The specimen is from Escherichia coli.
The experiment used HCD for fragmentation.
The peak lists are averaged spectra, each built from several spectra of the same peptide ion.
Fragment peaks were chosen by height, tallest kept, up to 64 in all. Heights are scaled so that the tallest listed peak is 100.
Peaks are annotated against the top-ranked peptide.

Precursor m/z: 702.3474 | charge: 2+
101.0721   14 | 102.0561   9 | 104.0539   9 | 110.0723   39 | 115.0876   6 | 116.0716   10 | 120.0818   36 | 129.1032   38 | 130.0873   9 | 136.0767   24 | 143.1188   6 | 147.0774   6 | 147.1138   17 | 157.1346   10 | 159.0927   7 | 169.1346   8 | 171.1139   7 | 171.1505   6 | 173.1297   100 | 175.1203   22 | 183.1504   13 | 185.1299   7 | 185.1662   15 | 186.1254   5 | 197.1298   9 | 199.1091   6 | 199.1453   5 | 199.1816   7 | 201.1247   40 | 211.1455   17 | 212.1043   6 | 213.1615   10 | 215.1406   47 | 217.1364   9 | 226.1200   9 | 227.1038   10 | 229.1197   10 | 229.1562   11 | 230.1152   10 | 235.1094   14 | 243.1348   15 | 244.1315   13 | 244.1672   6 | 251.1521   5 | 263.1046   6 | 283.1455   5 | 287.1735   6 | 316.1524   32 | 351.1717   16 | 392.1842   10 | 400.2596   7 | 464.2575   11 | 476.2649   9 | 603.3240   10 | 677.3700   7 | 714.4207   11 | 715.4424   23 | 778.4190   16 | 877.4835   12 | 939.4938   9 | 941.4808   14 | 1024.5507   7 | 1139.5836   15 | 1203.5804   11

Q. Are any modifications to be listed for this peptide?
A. Yes, this peptide has oxidation on M11.

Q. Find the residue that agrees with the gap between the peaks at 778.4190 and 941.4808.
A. The residue mass of tyrosine (Y) is 163.0633, which matches the gap of 163.0618.

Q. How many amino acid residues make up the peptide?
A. Number of residues: 12.

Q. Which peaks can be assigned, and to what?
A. a2 = 173.1297 | b2 = 201.1247 | y1-H2O = 129.1032 | immonium F = 120.0818 | b3 = 316.1524 | immonium Y = 136.0767 | y1 = 147.1138 | y7 = 778.4190 | y3 = 351.1717 | y10-CH4SO = 1139.5836 | y8 = 941.4808 | y8-CH4SO = 877.4835 | y10 = 1203.5804 | y7-CH4SO = 714.4207 | y4 = 464.2575 | y1-NH3 = 130.0873 | immonium M = 104.0539 | y9-CH4SO = 1024.5507 | y6 = 677.3700 | y4-CH4SO = 400.2596 | y3-CH4SO = 287.1735

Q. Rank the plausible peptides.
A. SIDFYTNVLGM[+15.9949]K
Certainty: 0.99

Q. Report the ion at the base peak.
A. The signal at m/z 173.1297 is annotated a2: the first 2 residues (SI), charge 1+, minus CO.